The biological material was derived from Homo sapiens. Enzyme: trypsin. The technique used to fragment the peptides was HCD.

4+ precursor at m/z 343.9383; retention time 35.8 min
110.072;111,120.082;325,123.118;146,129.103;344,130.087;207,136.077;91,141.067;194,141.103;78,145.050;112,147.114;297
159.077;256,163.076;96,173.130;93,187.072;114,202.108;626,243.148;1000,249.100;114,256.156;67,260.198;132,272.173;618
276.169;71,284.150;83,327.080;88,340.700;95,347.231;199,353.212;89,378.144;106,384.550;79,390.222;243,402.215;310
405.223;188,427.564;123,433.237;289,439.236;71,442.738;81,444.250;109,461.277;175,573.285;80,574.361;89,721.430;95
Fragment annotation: {"147.114": "y1", "260.198": "y2", "347.231": "y3", "461.277": "y4", "574.361": "y5", "721.430": "y6", "353.212": "y9^3", "439.236": "y11^3", "187.072": "b2", "129.103": "y1-H2O", "130.087": "y1-NH3", "444.250": "y4-NH3", "159.077": "a2", "110.072": "imm(H)", "120.082": "imm(F)"}
Assignment: GEEHAKFLNSLK (confidence 99%)
PTMs: none
Chemical formula: C61H97N17O19
Monoisotopic mass: 1371.7147 Da
Intensity explained: 34%
Bonds covered: 9 of 11
Taxon: Homo sapiens
Neutral mass: 1371.724 Da
Residues whose order the peaks leave open: H4-K6